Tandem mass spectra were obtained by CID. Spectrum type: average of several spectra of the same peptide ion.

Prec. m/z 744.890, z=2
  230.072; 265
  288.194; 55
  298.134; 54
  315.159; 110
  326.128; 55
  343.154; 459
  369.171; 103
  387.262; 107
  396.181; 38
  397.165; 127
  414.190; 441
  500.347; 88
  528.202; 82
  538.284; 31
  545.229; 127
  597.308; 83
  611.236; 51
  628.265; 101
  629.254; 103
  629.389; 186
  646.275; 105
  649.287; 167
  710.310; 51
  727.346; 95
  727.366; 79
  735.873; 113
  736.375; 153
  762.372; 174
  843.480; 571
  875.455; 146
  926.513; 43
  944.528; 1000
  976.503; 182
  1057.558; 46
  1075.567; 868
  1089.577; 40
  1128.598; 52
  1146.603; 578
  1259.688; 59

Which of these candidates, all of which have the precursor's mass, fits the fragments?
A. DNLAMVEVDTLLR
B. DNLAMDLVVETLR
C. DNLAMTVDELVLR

Result: C, DNLAMTVDELVLR.

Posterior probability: 0.99
Fragment matches: 288.194 = y(2); 387.262 = y(3); 500.347 = y(4); 629.389 = y(5); 843.480 = y(7); 944.528 = y(8); 1075.567 = y(9); 538.284 = y(9)++; 1146.603 = y(10); 1259.688 = y(11); 230.072 = b(2); 343.154 = b(3); 414.190 = b(4); 545.229 = b(5); 646.275 = b(6); 926.513 = y(8)-H2O; 1057.558 = y(9)-H2O; 1128.598 = y(10)-H2O; 326.128 = b(3)-NH3; 396.181 = b(4)-H2O; 397.165 = b(4)-NH3; 528.202 = b(5)-NH3; 628.265 = b(6)-H2O; 629.254 = b(6)-NH3; 727.346 = b(7)-H2O; 315.159 = a(3); 735.873 = p-H2O++; 736.375 = p-NH3++